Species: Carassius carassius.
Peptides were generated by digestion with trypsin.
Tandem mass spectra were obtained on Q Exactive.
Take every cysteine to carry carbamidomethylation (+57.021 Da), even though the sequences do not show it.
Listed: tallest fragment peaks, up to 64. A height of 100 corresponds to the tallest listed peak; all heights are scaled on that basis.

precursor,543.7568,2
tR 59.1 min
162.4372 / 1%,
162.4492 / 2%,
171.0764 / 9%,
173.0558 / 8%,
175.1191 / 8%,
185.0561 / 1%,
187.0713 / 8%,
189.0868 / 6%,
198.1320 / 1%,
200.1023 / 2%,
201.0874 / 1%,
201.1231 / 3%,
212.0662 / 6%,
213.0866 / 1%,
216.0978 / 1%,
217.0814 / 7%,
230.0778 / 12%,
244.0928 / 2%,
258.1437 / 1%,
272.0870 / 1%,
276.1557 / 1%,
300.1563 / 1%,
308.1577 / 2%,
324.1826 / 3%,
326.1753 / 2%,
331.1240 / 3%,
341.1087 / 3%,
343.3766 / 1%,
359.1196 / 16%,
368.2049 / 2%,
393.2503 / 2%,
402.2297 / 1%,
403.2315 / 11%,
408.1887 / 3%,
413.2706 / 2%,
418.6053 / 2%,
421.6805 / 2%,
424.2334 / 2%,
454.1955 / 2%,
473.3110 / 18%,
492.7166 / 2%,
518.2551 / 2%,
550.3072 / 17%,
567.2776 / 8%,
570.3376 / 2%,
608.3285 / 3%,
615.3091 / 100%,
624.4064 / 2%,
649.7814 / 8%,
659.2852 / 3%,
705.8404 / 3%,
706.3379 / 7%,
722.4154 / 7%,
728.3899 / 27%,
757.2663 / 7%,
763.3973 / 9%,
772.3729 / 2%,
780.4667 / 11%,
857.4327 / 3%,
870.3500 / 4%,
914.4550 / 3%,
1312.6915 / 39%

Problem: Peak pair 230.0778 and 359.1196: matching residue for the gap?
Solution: A residue mass of 129.0426, that of glutamate (E), matches the observed gap of 129.0418.

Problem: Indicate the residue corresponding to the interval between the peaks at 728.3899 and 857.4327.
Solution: With a residue mass of 129.0426, glutamate (E) matches the gap of 129.0428.

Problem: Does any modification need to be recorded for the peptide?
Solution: Negative.

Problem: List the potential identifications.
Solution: DGGELPDVER, probability 0.85

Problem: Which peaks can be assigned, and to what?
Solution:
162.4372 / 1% none,
162.4492 / 2% none,
171.0764 / 9% none,
173.0558 / 8% b2,
175.1191 / 8% y1,
185.0561 / 1% none,
187.0713 / 8% int. GE,
189.0868 / 6% none,
198.1320 / 1% none,
200.1023 / 2% none,
201.0874 / 1% none,
201.1231 / 3% none,
212.0662 / 6% b3-H2O,
213.0866 / 1% int. PD,
216.0978 / 1% none,
217.0814 / 7% none,
230.0778 / 12% b3,
244.0928 / 2% int. GGE,
258.1437 / 1% none,
272.0870 / 1% none,
276.1557 / 1% none,
300.1563 / 1% int. GEL,
308.1577 / 2% y5²⁺,
324.1826 / 3% none,
326.1753 / 2% none,
331.1240 / 3% a4,
341.1087 / 3% b4-H2O,
343.3766 / 1% none,
359.1196 / 16% b4,
368.2049 / 2% none,
393.2503 / 2% none,
402.2297 / 1% none,
403.2315 / 11% y3,
408.1887 / 3% none,
413.2706 / 2% none,
418.6053 / 2% none,
421.6805 / 2% none,
424.2334 / 2% none,
454.1955 / 2% b5-H2O,
473.3110 / 18% none,
492.7166 / 2% none,
518.2551 / 2% y4,
550.3072 / 17% none,
567.2776 / 8% none,
570.3376 / 2% none,
608.3285 / 3% none,
615.3091 / 100% y5,
624.4064 / 2% none,
649.7814 / 8% none,
659.2852 / 3% none,
705.8404 / 3% none,
706.3379 / 7% none,
722.4154 / 7% none,
728.3899 / 27% y6,
757.2663 / 7% none,
763.3973 / 9% none,
772.3729 / 2% none,
780.4667 / 11% none,
857.4327 / 3% y7,
870.3500 / 4% none,
914.4550 / 3% y8,
1312.6915 / 39% none

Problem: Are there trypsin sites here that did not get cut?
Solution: No.

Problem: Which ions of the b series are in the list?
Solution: b2, b3 and b4.

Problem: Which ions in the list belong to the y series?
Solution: y1, y3, y4, y5, y6, y7 and y8.